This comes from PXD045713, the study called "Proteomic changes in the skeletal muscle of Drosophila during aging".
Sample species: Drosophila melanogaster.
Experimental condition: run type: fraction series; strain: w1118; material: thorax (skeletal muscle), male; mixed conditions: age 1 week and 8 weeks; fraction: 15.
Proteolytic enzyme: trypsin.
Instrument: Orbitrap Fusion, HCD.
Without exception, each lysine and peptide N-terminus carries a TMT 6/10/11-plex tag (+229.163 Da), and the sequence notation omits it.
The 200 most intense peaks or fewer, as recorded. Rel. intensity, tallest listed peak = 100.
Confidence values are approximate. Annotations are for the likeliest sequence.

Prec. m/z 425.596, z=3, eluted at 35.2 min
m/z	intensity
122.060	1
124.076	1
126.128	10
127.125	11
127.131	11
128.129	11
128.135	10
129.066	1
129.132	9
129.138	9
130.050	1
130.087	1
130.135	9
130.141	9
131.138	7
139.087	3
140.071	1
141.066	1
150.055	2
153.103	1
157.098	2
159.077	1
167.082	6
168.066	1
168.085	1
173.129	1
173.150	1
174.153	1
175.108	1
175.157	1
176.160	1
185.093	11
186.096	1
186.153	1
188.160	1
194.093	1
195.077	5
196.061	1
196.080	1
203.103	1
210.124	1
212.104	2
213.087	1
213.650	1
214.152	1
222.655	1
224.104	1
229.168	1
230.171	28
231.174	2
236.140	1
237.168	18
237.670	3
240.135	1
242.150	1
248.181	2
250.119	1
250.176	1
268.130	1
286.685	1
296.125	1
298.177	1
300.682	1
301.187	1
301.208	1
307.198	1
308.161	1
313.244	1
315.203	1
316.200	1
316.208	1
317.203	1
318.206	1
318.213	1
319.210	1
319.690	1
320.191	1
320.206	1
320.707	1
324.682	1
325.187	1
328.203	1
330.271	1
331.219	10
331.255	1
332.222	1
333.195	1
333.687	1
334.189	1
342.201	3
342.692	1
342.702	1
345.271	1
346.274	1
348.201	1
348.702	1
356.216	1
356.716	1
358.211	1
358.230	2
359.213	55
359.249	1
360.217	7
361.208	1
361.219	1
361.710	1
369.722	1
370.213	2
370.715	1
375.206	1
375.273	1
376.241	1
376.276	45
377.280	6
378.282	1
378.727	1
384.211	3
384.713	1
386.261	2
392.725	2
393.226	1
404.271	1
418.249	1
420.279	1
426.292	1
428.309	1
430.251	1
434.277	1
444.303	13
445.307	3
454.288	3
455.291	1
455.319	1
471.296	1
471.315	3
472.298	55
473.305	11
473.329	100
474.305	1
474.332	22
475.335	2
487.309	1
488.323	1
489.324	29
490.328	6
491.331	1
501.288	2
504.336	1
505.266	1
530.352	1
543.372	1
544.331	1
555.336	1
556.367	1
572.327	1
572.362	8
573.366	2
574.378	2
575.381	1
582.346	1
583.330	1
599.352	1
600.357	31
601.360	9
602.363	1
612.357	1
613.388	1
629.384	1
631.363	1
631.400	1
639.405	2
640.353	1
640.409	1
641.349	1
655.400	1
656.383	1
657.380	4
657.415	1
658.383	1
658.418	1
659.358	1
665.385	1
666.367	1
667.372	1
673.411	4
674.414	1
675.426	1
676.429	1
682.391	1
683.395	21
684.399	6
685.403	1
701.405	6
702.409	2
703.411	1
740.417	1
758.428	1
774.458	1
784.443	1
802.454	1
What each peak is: 376.276 -> y_1; 473.329 -> y_2; 237.168 -> y_2++; 574.378 -> y_3; 675.426 -> y_4; 359.213 -> b_1; 472.298 -> b_2; 600.357 -> b_3; 701.405 -> b_4; 802.454 -> b_5; 359.249 -> y_1-NH3; 455.319 -> y_2-H2O; 556.367 -> y_3-H2O; 657.415 -> y_4-H2O; 454.288 -> b_2-H2O; 582.346 -> b_3-H2O; 583.330 -> b_3-NH3; 683.395 -> b_4-H2O; 784.443 -> b_5-H2O; 331.219 -> a_1; 444.303 -> a_2; 572.362 -> a_3; 673.411 -> a_4; 774.458 -> a_5; 175.108 -> internal TT-CO; 185.093 -> internal TT-H2O; 203.103 -> internal TT; 242.150 -> internal LQ; 230.171 -> tag ion; 126.128 -> reporter ion; 127.125 -> reporter ion; 127.131 -> reporter ion; 128.129 -> reporter ion; 128.135 -> reporter ion; 129.132 -> reporter ion; 129.138 -> reporter ion; 130.135 -> reporter ion; 130.141 -> reporter ion; 131.138 -> reporter ion; 186.096 -> internal TT-H2O isotope; 231.174 -> tag ion isotope; 237.670 -> y_2++ isotope; 332.222 -> a_1 isotope; 360.217 -> b_1 isotope; 361.219 -> b_1 2nd isotope; 377.280 -> y_1 isotope; 378.282 -> y_1 2nd isotope; 445.307 -> a_2 isotope; 455.291 -> b_2-H2O isotope; 473.305 -> b_2 isotope; 474.305 -> b_2 2nd isotope; 474.332 -> y_2 isotope; 475.335 -> y_2 2nd isotope; 573.366 -> a_3 isotope; 575.381 -> y_3 isotope; 601.360 -> b_3 isotope; 602.363 -> b_3 2nd isotope; 658.418 -> y_4-H2O isotope; 674.414 -> a_4 isotope; 676.429 -> y_4 isotope; 684.399 -> b_4-H2O isotope; 685.403 -> b_4-H2O 2nd isotope; 702.409 -> b_4 isotope; 703.411 -> b_4 2nd isotope
Match: ELQTTPK, probability 99%
Molecular formula: C51[13C]8H101N11[15N]2O17 | Intensity explained: 79% | Bond coverage: 6 of 6 | Source protein: Muscle-specific protein 300 kDa (Msp300, M9MRD1) | Measured neutral mass: 1273.766 Da | Order not fixed by the main ion series: none